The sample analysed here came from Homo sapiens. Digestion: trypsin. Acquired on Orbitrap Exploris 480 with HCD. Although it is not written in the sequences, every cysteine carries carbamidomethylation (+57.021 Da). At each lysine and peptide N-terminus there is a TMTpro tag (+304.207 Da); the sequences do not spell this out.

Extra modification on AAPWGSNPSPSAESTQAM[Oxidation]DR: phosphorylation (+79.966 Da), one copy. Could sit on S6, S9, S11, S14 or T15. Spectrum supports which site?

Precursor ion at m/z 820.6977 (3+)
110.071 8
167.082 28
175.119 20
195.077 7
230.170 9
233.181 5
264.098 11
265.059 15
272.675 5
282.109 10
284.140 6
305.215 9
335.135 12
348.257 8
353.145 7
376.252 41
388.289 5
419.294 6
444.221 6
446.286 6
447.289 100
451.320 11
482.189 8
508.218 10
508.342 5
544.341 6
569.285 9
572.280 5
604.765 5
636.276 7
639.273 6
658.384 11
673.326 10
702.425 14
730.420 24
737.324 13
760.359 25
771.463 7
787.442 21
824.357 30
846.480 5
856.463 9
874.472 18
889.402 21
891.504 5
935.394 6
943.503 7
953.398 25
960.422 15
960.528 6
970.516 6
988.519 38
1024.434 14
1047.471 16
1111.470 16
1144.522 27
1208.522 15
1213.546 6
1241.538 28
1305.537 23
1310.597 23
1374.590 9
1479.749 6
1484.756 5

The location is S9: AAPWGSNPS[Phospho]PSAESTQAM[Oxidation]DR. y11 2+ at 604.765, y10 at 1111.470 and y11 at 1208.522 will fit S9 but will not fit S11. Ion evidence (b6 at 874.472 and b7 at 988.519) fits S9, not S6. The fragment evidence, y7 at 824.357, y8 at 953.398 and y10 at 1111.470, agrees with S9 but not with S14.

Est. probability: 99%
What each peak is:
- y1, 175.119
- internal PS[Phospho], 265.059
- internal PW, 284.140
- cleaved tag, 305.215
- a1, 348.257
- b1, 376.252
- a2, 419.294
- y4-CH4SO, 444.221
- b2, 447.289
- y4, 508.218
- b3, 544.341
- y5-CH4SO, 572.280
- y11 2+, 604.765
- y5, 636.276
- y12-H3PO4 2+, 639.273
- y6-CH4SO, 673.326
- a4, 702.425
- b4, 730.420
- y6, 737.324
- y7-CH4SO, 760.359
- b5, 787.442
- y7, 824.357
- a6, 846.480
- b6-H2O, 856.463
- b6, 874.472
- y8-CH4SO, 889.402
- y8-H2O, 935.394
- y8, 953.398
- a7, 960.528
- b7, 988.519
- y9, 1024.434
- y10-CH4SO, 1047.471
- y10, 1111.470
- y11-CH4SO, 1144.522
- y11, 1208.522
- y13-H3PO4, 1374.590